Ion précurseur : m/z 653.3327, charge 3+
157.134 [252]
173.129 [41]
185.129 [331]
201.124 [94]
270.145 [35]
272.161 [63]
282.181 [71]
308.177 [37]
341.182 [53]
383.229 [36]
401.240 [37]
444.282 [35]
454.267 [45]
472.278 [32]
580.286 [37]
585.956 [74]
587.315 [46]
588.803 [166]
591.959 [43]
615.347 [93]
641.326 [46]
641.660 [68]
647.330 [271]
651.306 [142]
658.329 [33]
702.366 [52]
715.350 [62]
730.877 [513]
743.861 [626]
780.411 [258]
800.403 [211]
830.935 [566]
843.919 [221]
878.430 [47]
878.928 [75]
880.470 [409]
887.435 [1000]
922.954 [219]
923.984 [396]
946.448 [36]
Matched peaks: 615.347 y5, 308.177 y5(2+), 946.448 y8 +TDD, 658.329 y12(2+), 715.350 y13(2+) +N, 743.861 y14(2+) +G, 800.403 y15(2+) +L, 843.919 y16(2+) +S, 887.435 y17(2+) +S, 591.959 y17(3+), 922.954 y18(2+) +A, 185.129 b2 +LA, 272.161 b3 +S, 472.278 b5 +SL, 878.430 y17-18(2+), 878.928 y17-17(2+), 341.182 b4-18, 454.267 b5-18, 157.134 a2, 444.282 a5, 647.330 p-18(3+), 173.129 int. SL-28, 201.124 int. SL
Likeliest peptide: LASSLGNLNAATDDPENKK
Estimated probability: 99%
Modifications: none
Molecular formula: C81H136N24O32
Calculated mass: 1956.9752 Da
Error: +0.5 ppm
Intensity explained: 57%
Precursor neutral mass: 1956.976 Da

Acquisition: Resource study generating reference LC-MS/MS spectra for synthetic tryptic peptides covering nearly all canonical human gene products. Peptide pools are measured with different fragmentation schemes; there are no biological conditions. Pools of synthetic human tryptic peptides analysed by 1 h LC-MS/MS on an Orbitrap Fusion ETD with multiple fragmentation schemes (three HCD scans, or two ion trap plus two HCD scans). The sample: run type: standard. The fragments were produced by HCD. Source: synthetic peptides.